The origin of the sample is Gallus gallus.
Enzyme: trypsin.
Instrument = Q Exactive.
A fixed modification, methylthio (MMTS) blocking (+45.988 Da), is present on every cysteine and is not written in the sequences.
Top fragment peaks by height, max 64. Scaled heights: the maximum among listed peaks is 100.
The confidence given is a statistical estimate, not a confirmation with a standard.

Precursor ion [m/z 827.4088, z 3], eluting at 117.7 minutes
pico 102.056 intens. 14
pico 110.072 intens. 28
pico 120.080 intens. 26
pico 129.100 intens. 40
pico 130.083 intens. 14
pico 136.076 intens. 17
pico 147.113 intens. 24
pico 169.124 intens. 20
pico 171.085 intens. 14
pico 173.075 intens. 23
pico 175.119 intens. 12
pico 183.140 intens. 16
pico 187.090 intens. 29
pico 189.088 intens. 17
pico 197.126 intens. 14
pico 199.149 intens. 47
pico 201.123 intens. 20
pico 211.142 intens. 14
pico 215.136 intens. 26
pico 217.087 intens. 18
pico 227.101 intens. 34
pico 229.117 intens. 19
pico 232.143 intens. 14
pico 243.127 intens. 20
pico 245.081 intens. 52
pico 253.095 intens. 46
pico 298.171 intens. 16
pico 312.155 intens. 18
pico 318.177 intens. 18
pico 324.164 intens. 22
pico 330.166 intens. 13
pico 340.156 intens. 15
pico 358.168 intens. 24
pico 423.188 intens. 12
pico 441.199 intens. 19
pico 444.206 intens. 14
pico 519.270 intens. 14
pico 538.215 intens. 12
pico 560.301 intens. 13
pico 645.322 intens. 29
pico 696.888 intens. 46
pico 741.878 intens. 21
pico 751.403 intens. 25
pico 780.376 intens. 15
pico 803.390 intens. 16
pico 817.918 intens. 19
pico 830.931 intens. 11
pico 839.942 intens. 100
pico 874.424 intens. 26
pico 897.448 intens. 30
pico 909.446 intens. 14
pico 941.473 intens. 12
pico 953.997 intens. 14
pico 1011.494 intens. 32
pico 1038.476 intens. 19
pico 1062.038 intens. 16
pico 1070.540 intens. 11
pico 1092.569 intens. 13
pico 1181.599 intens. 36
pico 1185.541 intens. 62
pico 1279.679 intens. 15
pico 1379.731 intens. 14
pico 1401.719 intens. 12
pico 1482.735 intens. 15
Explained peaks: 147.113 is y_1 +K, 645.322 is y_6, 803.390 is y_8 +GT, 874.424 is y_9 +A, 1011.494 is y_10 +H, 1181.599 is y_12 +GL, 1482.735 is y_15 +TSL, 741.878 is y_15^2, 839.942 is y_17^2 +PV, 897.448 is y_18^2 +D, 953.997 is y_19^2 +L, 1062.038 is y_21^2 +TD, 245.081 is b_2 +ED, 201.123 is y_2-17, 444.206 is y_4-17, 830.931 is y_17-18^2, 340.156 is b_3-18, 441.199 is b_4-18, 909.446 is b_18-18^2, 102.056 is a_1, 330.166 is a_3, 312.155 is internal DPV, 110.072 is imm(H)
Ranked matches: {"EDLTDLDPVTSLGLHAGTPSNEAK": "99%"}
Mods: none
Molecular formula: C105H170N28O41
Calculated monoisotopic mass: 2479.2078 Da
Precursor error: -1.3 ppm
Intensity explained: 40%
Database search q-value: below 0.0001
Source protein: Golgi-specific brefeldin A-resistance guanine nucleotide exchange factor 1 (GBF1, A0A8V0ZGA4)
Position in protein: 340-363
Protein's organism: Gallus gallus
Neutral mass: 2479.205 Da
Stretches of unproven order: E1-D2, T4-D5, P8-V9, T10-L12, G13-L14, G17-T18, P19-A23